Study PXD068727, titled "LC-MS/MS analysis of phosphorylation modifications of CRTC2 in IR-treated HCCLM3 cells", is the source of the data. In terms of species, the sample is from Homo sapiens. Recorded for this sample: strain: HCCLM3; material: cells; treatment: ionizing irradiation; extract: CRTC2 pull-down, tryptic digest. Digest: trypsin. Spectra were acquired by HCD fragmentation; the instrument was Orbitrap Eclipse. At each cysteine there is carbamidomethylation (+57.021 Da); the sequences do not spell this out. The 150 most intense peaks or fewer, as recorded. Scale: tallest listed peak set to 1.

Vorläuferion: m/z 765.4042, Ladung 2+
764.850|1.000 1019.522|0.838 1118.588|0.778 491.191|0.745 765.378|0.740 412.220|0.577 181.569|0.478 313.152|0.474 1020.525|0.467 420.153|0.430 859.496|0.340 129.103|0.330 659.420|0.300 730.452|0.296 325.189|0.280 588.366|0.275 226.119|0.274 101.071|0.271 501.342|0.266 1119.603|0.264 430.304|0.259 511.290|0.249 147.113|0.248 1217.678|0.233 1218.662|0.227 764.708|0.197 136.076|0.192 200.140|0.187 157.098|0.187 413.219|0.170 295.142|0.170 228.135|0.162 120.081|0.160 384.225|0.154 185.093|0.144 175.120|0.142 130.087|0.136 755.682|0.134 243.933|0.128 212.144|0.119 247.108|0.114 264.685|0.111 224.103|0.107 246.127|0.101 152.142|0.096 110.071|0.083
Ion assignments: 147.11 (y1), 430.30 (y4), 501.34 (y5), 588.37 (y6), 659.42 (y7), 730.45 (y8), 859.50 (y9), 1019.52 (y10), 1118.59 (y11), 1217.68 (y12), 185.09 (b2), 313.15 (b3), 412.22 (b4), 511.29 (b5), 129.10 (y1-H2O), 130.09 (y1-NH3), 295.14 (b3-H2O), 157.10 (a2), 384.23 (a4), 200.14 (internal QV-CO), 226.12 (internal PQ), 228.14 (internal QV), 325.19 (internal PQV), 101.07 (imm Q), 1020.53 (y10 M+1)
Rank 1: SPQVVCEAASAGLLK - very high, 99%
Elemental formula: C65H112N18O22S
Calculated monoisotopic mass: 1528.7919 Da
Bonds covered: 11 of 14
Observed mass: 1528.794 Da
Stretches of unproven order: S1-P2, G12-L14